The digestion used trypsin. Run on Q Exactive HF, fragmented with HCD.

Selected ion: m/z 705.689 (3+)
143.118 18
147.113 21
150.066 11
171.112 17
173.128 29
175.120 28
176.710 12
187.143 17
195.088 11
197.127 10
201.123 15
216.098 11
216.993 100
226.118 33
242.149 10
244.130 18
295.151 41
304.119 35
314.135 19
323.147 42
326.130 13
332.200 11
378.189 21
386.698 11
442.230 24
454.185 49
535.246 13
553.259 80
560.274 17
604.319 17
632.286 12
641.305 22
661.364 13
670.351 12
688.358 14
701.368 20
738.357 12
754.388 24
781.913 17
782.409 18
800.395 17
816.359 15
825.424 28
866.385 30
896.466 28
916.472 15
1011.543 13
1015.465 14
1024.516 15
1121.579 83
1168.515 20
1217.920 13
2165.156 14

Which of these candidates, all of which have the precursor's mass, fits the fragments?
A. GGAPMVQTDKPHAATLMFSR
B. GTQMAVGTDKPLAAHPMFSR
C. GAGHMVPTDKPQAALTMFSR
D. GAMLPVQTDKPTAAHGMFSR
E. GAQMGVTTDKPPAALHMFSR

C
Count the b and y ions that match: 5 for A, 1 for B, 12 for C, 1 for D and 1 for E.

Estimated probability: 99%
Fragment ions: y10 1121.579, b6 553.259, b5 454.185, b4 323.147, a4 295.151, b9 866.385, y8 896.466, y1 175.120, y7 825.424, y6 754.388, internal PTDK 442.230, y5 641.305, internal PTD 314.135, y14^2+ M+1 782.409, y14^2+ 781.913, y9 1024.516, b6-18 535.246, internal GHM 326.130, b7-18 632.286